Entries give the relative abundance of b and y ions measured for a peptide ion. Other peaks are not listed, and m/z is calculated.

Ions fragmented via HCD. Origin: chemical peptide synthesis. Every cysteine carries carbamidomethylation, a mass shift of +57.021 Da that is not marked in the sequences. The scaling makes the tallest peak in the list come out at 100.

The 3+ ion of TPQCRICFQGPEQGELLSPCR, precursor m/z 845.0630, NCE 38
168.0784 8 y2++
175.1190 61 y1
199.1077 42 b2
432.2024 64 y3
458.7100 9 b7++
519.2344 79 y4
532.2442 9 b8++
632.3185 75 y5
643.2980 29 b5
673.3106 7 b11++
745.4025 65 y6
756.3821 11 b6
874.4451 29 y7
916.4128 10 b7
931.4666 100 y8
1059.5251 41 y9
1063.4812 17 b8
1188.5677 18 y10
1191.5398 25 b9
1248.5613 24 b10
1285.6205 18 y11
1342.6420 33 y12
1474.6566 7 b12

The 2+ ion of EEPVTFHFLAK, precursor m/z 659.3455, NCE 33
147.1128 19 y1
218.1499 22 y2
259.0925 26 b2
308.1843 1 y5++
331.2340 9 y3
356.1452 4 b3
381.7185 1 y6++
478.3024 19 y4
481.7766 7 y8++
530.3029 100 y9++
615.3613 23 y5
762.4297 23 y6
840.3887 2 b7
863.4774 71 y7
962.5458 17 y8
1059.5986 32 y9

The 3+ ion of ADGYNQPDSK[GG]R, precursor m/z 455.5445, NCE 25
175.1190 5 y1
187.0713 22 b2
244.0928 3 b3
358.6879 30 y5++
407.1561 3 b4
422.7172 3 y6++
479.7387 5 y7++
504.2889 14 y3
561.2703 6 y8++
589.7811 16 y9++
619.3158 11 y4
647.2946 11 y10++
649.2576 3 b6
716.3686 100 y5
844.4272 8 y6

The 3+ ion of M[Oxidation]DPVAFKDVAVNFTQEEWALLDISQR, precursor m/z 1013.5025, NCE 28
175.1190 31 y1
263.0696 23 b2
303.1775 15 y2
390.2096 73 y3
459.1908 15 b4
503.2936 58 y4
530.2279 31 b5
618.3206 100 y5
652.3212 12 b12++
677.2963 31 b6
680.3488 8 y11++
725.8554 8 b13++
731.4046 100 y6
776.3792 8 b14++
805.3913 8 b7
840.4085 8 b15++
844.4887 100 y7
904.9298 8 b16++
915.5258 96 y8
1019.4866 19 b9
1090.5238 19 b10
1098.0093 8 b19++
1101.6051 65 y9
1181.6055 8 y20++
1189.5922 27 b11
1230.6477 42 y10
1303.6351 15 b12
1359.6903 31 y11
1450.7035 8 b13
1487.7489 19 y12
1551.7512 8 b14
1588.7965 15 y13

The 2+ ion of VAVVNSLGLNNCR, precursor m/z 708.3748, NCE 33
171.1128 72 b2
175.1190 7 y1
270.1812 75 b3
335.1496 6 y2
369.2496 6 b4
449.1925 7 y3
483.2926 2 b5
524.2537 1 y9++
563.2355 24 y4
570.3246 2 b6
573.7878 1 y10++
676.3195 15 y5
733.3410 100 y6
846.4250 36 y7
933.4571 46 y8
1047.5000 86 y9
1146.5684 42 y10
1245.6368 9 y11
1316.6740 2 y12

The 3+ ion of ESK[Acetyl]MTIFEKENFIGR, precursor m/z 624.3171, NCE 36
175.1190 22 y1
232.1404 28 y2
345.2245 26 y3
387.1874 14 b3
432.2403 42 y7++
492.2929 25 y4
496.7616 17 y8++
570.2958 83 y9++
606.3358 65 y5
626.8379 21 y10++
677.3617 28 y11++
735.3784 100 y6
742.8820 23 y12++
863.4734 93 y7
992.5160 59 y8
1139.5844 97 y9
1252.6685 8 y10
1353.7162 6 y11

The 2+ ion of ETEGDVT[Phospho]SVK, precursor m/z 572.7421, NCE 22
147.1128 21 y1
231.0975 18 b2
246.1812 5 y2
333.2133 12 y3
360.1401 3 b3
457.6970 31 y8++
508.2208 10 y9++
613.2957 41 y5
728.3226 25 y6
785.3441 100 y7
914.3867 40 y8

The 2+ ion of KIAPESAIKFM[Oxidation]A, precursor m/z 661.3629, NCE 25
313.2234 50 b3
505.2548 33 y9++
540.7733 33 y10++
616.8390 33 b11++
1009.5023 100 y9
1080.5394 50 y10

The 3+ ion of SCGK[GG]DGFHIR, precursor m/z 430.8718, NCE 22
175.1190 4 y1
213.1346 3 y3++
248.0699 18 b2
288.2030 5 y2
315.1795 14 y5++
372.6930 4 y6++
425.2619 7 y3
493.7620 13 y7++
522.2727 100 y8++
547.2293 1 b4
602.2880 13 y9++
629.3518 4 y5
662.2562 4 b5
744.3787 8 y6

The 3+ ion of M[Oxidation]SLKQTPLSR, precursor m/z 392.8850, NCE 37
175.1190 43 y1
235.0747 11 b2
236.6475 17 y4++
238.6305 1 b4++
262.1510 50 y2
348.1588 8 b3
375.2350 50 y3
415.2481 1 y7++
472.2878 100 y4
476.2537 2 b4
573.3355 13 y5
604.3123 3 b5
701.3940 12 y6
829.4890 3 y7